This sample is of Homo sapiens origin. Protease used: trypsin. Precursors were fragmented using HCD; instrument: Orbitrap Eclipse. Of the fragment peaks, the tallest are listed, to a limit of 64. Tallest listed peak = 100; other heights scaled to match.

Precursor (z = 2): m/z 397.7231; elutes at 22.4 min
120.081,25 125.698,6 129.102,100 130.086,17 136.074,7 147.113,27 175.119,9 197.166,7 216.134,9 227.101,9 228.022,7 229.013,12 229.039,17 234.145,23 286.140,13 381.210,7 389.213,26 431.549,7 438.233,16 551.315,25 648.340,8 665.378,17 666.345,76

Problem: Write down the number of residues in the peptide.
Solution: Its length is 7 residues.

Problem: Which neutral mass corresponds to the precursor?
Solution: Evaluating 2 × (m/z − 1.00728) gives 793.432 Da.

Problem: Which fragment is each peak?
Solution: {"147.113": "y1", "234.145": "y2", "381.210": "y3", "438.233": "y4", "551.315": "y5", "666.345": "y6", "648.340": "b6", "129.102": "y1-H2O", "130.086": "y1-NH3", "227.101": "b2-NH3", "216.134": "a2", "389.213": "p-NH3++", "286.140": "int DLG", "120.081": "imm F"}

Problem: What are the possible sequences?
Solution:
  KDLGFSK 99%

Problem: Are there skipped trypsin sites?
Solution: Yes, 1: after K1.

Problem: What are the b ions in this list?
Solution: b6.

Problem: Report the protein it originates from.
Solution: Oxysterol-binding protein-related protein 3 (OSBPL3, Q9H4L5), residues 874 to 880.